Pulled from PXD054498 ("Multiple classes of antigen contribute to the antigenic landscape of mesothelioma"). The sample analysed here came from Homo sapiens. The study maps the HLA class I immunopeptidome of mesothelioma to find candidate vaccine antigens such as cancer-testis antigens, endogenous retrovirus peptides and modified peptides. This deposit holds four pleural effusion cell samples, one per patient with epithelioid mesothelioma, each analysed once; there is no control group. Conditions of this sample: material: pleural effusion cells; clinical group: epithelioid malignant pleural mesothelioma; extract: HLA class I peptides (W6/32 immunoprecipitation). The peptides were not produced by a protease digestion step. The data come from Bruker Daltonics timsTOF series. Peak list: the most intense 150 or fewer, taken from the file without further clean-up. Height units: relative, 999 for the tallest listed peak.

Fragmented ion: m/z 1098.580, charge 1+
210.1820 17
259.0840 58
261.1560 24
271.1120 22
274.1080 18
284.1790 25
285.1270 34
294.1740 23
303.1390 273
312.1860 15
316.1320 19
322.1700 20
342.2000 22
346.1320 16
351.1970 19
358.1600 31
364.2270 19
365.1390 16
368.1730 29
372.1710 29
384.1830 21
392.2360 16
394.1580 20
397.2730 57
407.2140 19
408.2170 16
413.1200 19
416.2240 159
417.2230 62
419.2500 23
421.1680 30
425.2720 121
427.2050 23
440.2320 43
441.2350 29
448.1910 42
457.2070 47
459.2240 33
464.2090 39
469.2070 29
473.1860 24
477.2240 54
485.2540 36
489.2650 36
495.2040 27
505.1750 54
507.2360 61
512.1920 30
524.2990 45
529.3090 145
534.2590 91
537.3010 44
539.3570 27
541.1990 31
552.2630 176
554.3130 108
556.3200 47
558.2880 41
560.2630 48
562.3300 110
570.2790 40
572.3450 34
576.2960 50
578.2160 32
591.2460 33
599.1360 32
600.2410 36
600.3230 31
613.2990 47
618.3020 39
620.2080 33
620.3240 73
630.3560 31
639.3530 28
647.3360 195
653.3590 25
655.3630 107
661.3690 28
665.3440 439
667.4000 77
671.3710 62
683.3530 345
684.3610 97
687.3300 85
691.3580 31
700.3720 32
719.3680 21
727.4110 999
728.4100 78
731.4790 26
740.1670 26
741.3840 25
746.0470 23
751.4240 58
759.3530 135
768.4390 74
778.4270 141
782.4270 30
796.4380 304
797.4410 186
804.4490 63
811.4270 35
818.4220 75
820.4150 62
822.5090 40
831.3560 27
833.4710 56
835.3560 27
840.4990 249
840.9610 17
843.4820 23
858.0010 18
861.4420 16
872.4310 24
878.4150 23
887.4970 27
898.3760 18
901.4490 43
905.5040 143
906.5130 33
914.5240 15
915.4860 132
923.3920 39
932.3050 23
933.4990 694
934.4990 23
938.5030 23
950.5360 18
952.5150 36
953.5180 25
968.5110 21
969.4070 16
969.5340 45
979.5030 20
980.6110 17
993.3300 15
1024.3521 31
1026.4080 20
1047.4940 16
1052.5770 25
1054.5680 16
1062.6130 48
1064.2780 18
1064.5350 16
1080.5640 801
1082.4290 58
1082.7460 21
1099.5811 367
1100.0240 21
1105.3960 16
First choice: EELPTLLHF
P(correct): 99%
PTMs: none
Elemental formula: C52H79N11O15
Monoisotopic mass: 1097.5757 Da
Backbone bonds with an ion: 8 of 8
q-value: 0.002
Species: Homo sapiens
Precursor neutral mass: 1097.573 Da
Marked peaks:
727.4110  y6
1080.5640  precursor-18
933.4990  b8
665.3440  b6-18
683.3530  b6
796.4380  b7
303.1390  y2
840.4990  y7
797.4410  b7 13C
552.2630  b5-18
416.2240  y3
529.3090  y4
905.5040  a8
778.4270  b7-18
915.4860  b8-18
425.2720  int LPTL
562.3300  int PTLLH
655.3630  a6
684.3610  b6 13C
728.4100  y6 13C
768.4390  a7
417.2230  y3 13C
259.0840  b2
969.5340  y8
570.2790  b5
285.1270  y2-18
906.5130  a8 13C
630.3560  y5
441.2350  int ELPT
372.1710  b3
294.1740  int LPT-18
934.4990  b8 13C
364.2270  int LLH
312.1860  int LPT